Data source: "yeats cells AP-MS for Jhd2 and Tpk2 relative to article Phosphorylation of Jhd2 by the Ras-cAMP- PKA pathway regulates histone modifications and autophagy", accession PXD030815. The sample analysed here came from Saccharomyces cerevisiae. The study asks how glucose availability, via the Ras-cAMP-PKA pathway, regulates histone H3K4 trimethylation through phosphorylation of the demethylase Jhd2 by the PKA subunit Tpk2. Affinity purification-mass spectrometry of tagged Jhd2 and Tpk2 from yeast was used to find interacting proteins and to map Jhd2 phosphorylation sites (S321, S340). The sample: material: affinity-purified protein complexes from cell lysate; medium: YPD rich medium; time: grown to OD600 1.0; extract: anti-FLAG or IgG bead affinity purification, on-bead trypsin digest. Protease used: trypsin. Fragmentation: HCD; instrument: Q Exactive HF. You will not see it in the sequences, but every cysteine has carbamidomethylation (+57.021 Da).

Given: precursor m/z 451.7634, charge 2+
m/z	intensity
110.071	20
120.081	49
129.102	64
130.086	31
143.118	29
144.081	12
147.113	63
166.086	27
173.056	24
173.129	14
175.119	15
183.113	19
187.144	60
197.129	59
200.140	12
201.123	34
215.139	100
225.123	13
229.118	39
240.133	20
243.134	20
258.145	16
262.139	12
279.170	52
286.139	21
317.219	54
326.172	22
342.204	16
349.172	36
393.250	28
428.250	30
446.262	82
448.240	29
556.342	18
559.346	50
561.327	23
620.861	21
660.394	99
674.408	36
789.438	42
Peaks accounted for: y1-H2O (129.102); y1-NH3 (130.086); y1 (147.113); a2 (201.123); b2 (229.118); y2 (262.139); b3 (342.204); y3 (349.172); y4 (448.240); y5 (561.327); y6 (674.408); y7 (789.438)
Best match: IDLLVSDK (confidence 0.99)
Modified residues: none | Calculated monoisotopic mass: 901.5120 Da | Precursor mass error: +0.2 ppm | Bond coverage: 7 of 7 | Protein: Dihydroxy-acid dehydratase, mitochondrial (ILV3, P39522) | Location: 539-546 | Measured neutral mass: 901.512 Da | Order not fixed by the main ion series: none